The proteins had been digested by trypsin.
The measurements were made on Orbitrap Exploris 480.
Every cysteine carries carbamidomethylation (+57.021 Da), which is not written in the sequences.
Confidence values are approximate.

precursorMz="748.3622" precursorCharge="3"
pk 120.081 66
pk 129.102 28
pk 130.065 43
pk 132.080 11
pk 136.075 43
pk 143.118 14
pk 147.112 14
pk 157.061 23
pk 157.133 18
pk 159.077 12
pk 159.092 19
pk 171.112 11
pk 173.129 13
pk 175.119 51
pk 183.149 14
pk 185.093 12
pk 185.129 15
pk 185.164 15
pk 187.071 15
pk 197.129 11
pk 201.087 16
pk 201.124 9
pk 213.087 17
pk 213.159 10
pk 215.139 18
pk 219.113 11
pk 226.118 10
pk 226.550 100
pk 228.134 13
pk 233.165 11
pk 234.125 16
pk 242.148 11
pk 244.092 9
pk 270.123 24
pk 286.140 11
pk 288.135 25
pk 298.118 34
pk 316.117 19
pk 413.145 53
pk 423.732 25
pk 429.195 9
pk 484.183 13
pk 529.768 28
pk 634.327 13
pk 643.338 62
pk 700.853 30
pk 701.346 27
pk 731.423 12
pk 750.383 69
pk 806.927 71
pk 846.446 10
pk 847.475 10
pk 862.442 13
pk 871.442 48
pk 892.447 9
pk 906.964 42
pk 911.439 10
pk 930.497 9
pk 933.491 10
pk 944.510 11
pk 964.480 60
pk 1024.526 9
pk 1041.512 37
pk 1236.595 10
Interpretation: EWDAEIVDQVPDDRITWR - 99%
Calculated mass: 2242.0655 Da | Precursor error: -0.3 ppm | Share of listed intensity explained: 58% | Bonds covered: 11 of 17 | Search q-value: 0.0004 | Measured neutral mass: 2242.065 Da
Labelled peaks: y1 at 175.119; y5 at 731.423; y6 at 846.446; y6^2+ at 423.732; y8^2+ at 529.768; y10^2+ at 643.338; y11^2+ at 700.853; y12^2+ at 750.383; y13^2+ at 806.927; y14^2+ at 871.442; y15^2+ at 906.964; y16^2+ at 964.480; y8-NH3 at 1041.512; y10-H2O^2+ at 634.327; y14-H2O^2+ at 862.442; b2-H2O at 298.118; b3-H2O at 413.145; b4-H2O at 484.183; a2 at 288.135; DA-CO internal at 159.077; PD-CO internal at 185.093; IV-CO internal at 185.164; DA internal at 187.071; VP internal at 197.129; AE internal at 201.087; PD internal at 213.087; IV internal at 213.159; IT internal at 215.139; QV internal at 228.134; DQ internal at 244.092; DAEI internal at 429.195; imm(W) at 159.092